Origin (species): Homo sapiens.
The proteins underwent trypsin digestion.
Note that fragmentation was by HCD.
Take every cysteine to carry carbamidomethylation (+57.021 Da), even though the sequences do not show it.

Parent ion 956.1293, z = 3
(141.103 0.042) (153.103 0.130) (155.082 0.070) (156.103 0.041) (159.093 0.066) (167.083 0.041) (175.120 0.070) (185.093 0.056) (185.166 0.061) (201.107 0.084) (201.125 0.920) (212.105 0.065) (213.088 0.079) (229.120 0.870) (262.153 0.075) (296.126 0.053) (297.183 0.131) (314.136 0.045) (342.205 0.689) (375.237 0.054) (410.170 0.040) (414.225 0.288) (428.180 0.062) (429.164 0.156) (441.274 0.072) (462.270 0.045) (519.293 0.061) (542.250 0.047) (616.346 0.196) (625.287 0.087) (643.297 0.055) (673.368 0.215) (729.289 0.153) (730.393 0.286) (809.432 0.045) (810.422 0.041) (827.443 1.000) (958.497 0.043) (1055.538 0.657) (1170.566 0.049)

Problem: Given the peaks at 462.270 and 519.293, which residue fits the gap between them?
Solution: For a gap of 57.023, the match is glycine (G), with residue mass 57.021.

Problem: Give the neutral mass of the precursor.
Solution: 2865.366 Da. Working: subtract the proton mass 1.00728 from the m/z, then multiply by 3.

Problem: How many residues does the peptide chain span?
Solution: 27 residues.

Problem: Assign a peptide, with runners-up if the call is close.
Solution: DILVPSEDLTPDSQWDPMPGGPGSLSR - 99%

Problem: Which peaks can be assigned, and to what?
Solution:
| m/z | ion |
|---|---|
| 155.082 | internal-PG |
| 159.093 | imm W |
| 167.083 | internal-PS-H2O |
| 175.120 | y1 |
| 185.093 | internal-PS |
| 201.125 | a2 |
| 212.105 | internal-PGG |
| 213.088 | internal-PD |
| 229.120 | b2 |
| 262.153 | y2 |
| 296.126 | internal-PSE-H2O |
| 314.136 | internal-PSE |
| 342.205 | b3 |
| 375.237 | y3 |
| 414.225 | y9^2 |
| 428.180 | internal-PDSQ |
| 429.164 | internal-PSED |
| 441.274 | b4 |
| 462.270 | y4 |
| 519.293 | y5 |
| 542.250 | internal-PSEDL |
| 616.346 | y6 |
| 643.297 | internal-PSEDLT |
| 673.368 | y7 |
| 729.289 | internal-PDSQWD |
| 730.393 | y8 |
| 809.432 | y9-H2O |
| 810.422 | y9-NH3 |
| 827.443 | y9 |
| 1055.538 | y11 |
| 1170.566 | y12 |

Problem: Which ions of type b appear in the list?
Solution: b2, b3 and b4.